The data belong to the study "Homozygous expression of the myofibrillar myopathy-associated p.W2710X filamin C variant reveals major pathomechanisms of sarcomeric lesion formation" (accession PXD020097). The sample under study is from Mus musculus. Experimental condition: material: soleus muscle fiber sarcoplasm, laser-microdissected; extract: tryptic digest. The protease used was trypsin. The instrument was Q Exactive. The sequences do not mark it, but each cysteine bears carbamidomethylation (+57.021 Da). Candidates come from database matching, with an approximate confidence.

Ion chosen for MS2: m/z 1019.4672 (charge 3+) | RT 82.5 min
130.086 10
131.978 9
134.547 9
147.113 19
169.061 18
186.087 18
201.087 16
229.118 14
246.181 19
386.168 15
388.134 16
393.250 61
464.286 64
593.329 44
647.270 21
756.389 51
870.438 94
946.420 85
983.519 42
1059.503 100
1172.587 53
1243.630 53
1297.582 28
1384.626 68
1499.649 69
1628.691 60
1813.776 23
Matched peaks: 130.086 (y1-NH3) | 147.113 (y1) | 186.087 (GQ internal) | 201.087 (EA internal) | 229.118 (EV internal) | 246.181 (y2) | 386.168 (AGQE internal) | 388.134 (EEE internal) | 393.250 (y3) | 464.286 (y4) | 593.329 (y5) | 647.270 (b5) | 756.389 (y6) | 870.438 (y7) | 946.420 (b8) | 983.519 (y8) | 1059.503 (b9) | 1172.587 (b10) | 1243.630 (b11) | 1297.582 (y11) | 1384.626 (y12) | 1499.649 (y13) | 1628.691 (y14) | 1813.776 (y16)
Match: MKEEEVEALLAGQEDSN(-nh3)GCINYEAFVK, probability 0.70; else another sequence or form, probability 0.30
Neutral mass: 3055.380 Da